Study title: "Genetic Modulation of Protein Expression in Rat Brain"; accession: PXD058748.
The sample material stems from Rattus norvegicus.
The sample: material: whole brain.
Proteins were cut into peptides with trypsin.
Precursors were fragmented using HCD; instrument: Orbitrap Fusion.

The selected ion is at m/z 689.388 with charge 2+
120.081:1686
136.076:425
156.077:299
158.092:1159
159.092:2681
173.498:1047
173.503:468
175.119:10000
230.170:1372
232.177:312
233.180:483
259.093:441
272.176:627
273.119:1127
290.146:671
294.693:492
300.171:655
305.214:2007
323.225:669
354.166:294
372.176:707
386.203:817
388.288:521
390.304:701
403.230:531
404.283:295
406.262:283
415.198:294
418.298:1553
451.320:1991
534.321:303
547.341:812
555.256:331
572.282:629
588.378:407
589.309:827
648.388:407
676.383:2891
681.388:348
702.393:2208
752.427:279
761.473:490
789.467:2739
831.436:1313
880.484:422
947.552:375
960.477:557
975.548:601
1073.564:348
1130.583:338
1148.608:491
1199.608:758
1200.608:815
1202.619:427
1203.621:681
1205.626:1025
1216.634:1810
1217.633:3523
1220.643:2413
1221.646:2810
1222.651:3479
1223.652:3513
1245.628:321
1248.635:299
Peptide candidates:
1. [TMTpro]-LEELWLDR, confident, 99%
Chemical formula: C57[13C]7H101N13[15N]2O18; Monoisotopic mass: 1376.7625 Da; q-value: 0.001; Stretches of unproven order: none
Assignments: 175.119 = y1, 290.146 = y2, 403.230 = y3, 589.309 = y4, 702.393 = y5, 831.436 = y6, 960.477 = y7, 418.298 = b1, 547.341 = b2, 676.383 = b3, 789.467 = b4, 975.548 = b5, 158.092 = y1-NH3, 273.119 = y2-NH3, 386.203 = y3-NH3, 572.282 = y4-NH3, 390.304 = a1, 648.388 = a3, 761.473 = a4, 947.552 = a5, 259.093 = internal EE, 272.176 = internal LW-CO, 300.171 = internal LW, 354.166 = internal EEL-H2O, 372.176 = internal EEL, 415.198 = internal WLD, 159.092 = Imm-W, 305.214 = intact tag